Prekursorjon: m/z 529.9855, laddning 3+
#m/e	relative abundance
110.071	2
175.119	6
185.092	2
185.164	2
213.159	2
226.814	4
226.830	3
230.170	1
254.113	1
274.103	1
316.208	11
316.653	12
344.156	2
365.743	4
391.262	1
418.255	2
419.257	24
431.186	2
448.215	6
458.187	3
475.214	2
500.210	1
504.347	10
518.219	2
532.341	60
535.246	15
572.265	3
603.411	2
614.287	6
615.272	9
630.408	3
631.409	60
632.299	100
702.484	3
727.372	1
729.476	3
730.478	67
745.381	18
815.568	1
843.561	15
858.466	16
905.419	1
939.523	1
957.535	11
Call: (+304.21)-NIVVILPSSGER, secure, 99%
Calculated mass: 1586.9316 Da
Matched intensity: 92%
Cleavages seen: 9 of 11
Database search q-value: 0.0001
Residues the ladder does not order: S9-E11
Assignments:
y1	175.119
internal PS	185.092
internal IV-CO	185.164
internal IV	213.159
internal SGE	274.103
y6 2+	316.653
y3-NH3	344.156
a1	391.262
b1	419.257
y4-NH3	431.186
y4	448.215
internal PSSGE	458.187
a2	504.347
y5-NH3	518.219
b2	532.341
y5	535.246
a3	603.411
y6-H2O	614.287
y6-NH3	615.272
b3	631.409
y6	632.299
a4	702.484
y7-H2O	727.372
b4	730.478
y7	745.381
a5	815.568
b5	843.561
y8	858.466
y9-H2O	939.523
y9	957.535

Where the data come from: Enzymatic digestion was performed using trypsin. The experiment used Orbitrap Fusion Lumos as its mass spectrometer.